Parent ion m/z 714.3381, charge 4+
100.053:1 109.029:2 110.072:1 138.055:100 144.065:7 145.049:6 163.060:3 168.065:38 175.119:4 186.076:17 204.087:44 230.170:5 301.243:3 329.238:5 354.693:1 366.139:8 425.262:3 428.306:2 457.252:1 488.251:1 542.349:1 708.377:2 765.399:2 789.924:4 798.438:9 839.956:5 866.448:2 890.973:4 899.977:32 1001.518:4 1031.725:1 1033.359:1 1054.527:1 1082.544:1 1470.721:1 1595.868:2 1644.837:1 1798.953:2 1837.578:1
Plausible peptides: {"[TMT6plex]-VVN[Glycan:HexNAc3Hex4]STTGPGEHLR via the M+1 peak": "fairly confident"}
Modifications: a TMT 6/10/11-plex tag on the N-terminus and an N-glycan of composition HexNAc3Hex4 on N3
Molecular formula: C113[13C]4H194N23[15N]O57
Calculated mass: 2852.3124 Da
Bond coverage: 8 of 12
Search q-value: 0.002
Organism: Mus musculus
Neutral mass: 2853.323 Da (M+1 peak)
Fragment annotation: {"110.072": "H immonium", "138.055": "oxonium HexNAc fragment", "144.065": "oxonium HexNAc fragment", "168.065": "oxonium HexNAc-2H2O", "175.119": "y1", "186.076": "oxonium HexNAc-H2O", "204.087": "oxonium HexNAc", "230.170": "whole tag", "301.243": "a1", "329.238": "b1", "354.693": "y6^2", "366.139": "oxonium HexHexNAc", "425.262": "y3", "428.306": "b2", "542.349": "b3", "708.377": "y6", "765.399": "y7", "798.438": "Y0^2", "866.448": "y8", "899.977": "Y1^2", "1001.518": "Y2^2", "1054.527": "y10", "1082.544": "Y3^2", "1595.868": "Y0", "1798.953": "Y1"}

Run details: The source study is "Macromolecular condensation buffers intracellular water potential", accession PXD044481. The sample material stems from Mus musculus. The sample: material: primary lung fibroblasts; tmt channels: control, hypoosmotic, hyperosmotic, low temperature, high temperature (duplicates) mixed in one run. Protein digestion was performed with trypsin. Run on Q Exactive, fragmented with HCD.